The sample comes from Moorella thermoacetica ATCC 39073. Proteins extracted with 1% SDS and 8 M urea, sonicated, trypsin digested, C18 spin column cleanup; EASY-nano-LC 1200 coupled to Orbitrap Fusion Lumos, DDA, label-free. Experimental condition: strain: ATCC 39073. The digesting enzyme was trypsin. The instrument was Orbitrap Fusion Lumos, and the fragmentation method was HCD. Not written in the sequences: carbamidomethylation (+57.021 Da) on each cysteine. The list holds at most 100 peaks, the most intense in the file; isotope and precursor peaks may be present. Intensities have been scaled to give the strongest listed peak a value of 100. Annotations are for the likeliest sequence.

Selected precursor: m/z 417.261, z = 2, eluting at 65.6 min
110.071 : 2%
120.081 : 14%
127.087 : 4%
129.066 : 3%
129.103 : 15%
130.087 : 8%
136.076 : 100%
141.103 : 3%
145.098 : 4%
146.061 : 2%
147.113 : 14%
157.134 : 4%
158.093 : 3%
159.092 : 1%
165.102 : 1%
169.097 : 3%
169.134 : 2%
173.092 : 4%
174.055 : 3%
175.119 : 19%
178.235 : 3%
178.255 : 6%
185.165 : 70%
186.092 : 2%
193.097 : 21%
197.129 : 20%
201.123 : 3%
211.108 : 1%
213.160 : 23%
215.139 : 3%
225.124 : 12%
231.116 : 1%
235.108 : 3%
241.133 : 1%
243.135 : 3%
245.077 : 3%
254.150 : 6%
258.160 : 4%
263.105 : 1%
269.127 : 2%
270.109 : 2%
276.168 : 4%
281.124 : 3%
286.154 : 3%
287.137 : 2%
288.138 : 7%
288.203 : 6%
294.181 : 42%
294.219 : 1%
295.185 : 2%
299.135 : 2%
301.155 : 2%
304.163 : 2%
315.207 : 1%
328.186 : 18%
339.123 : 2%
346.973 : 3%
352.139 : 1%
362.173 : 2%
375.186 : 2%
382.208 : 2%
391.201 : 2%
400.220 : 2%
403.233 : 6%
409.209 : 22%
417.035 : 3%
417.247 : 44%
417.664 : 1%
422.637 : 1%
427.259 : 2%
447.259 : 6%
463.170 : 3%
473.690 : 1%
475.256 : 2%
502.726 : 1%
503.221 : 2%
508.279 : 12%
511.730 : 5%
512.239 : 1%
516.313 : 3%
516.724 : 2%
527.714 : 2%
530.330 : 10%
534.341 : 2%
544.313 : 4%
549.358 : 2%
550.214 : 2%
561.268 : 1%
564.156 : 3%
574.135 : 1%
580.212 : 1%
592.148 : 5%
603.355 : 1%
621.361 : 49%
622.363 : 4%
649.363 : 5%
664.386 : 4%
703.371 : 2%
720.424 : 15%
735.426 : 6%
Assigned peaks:
- 147.113: y1
- 294.181: y2
- 409.209: y3
- 508.279: y4
- 621.361: y5
- 720.424: y6
- 213.160: b2
- 129.103: y1-H2O
- 130.087: y1-NH3
- 391.201: y3-H2O
- 603.355: y5-H2O
- 185.165: a2
- 328.186: int LVD
- 362.173: int VDF
- 427.259: int VLVD
- 475.256: int LVDF
- 120.081: F immonium
- 295.185: y2 isotope
- 622.363: y5 isotope
Putative peptide: LVLVDFK (secure)
Modifications: none
Monoisotopic mass: 832.5058 Da
Cleavages seen: 6 of 6
Measured neutral mass: 832.507 Da
Order not fixed by the main ion series: none